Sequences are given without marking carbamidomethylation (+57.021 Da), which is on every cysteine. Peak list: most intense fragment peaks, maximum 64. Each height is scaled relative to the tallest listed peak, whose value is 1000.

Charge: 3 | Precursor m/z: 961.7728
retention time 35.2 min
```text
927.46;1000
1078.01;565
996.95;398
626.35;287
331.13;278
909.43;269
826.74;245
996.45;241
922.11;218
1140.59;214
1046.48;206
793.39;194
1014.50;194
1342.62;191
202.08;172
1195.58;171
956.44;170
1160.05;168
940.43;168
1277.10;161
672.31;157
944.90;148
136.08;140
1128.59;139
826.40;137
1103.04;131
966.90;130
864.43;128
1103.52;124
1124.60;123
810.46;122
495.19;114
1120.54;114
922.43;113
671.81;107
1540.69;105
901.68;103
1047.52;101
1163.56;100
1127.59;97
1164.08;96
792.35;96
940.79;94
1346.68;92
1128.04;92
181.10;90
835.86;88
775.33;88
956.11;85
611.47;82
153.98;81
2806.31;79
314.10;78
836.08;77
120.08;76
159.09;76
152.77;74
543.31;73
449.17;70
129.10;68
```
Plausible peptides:
1. SNEYANLVGGDKYEPHEEN(deam)PM(ox)LGFR (very low)
Peak labels: y11++ 672.31, y17++ 996.95, y18++ +V 1046.48, y19++ +L 1103.04, y20++ +N 1160.05, y21++ +A 1195.58, y22++ +Y 1277.10, b2+ +SN 202.08, b3+ +E 331.13, b7+ 792.35, b14+ 1540.69, b3-NH3+ 314.10, b7-NH3+ 775.33, parent-NH3+++ 956.11, imm F 120.08, imm Y 136.08, parent-NH3+++ isotope 956.44

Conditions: Peptides were generated by digestion with trypsin. Peptides were fragmented with HCD and the spectra were recorded on LTQ Orbitrap Elite.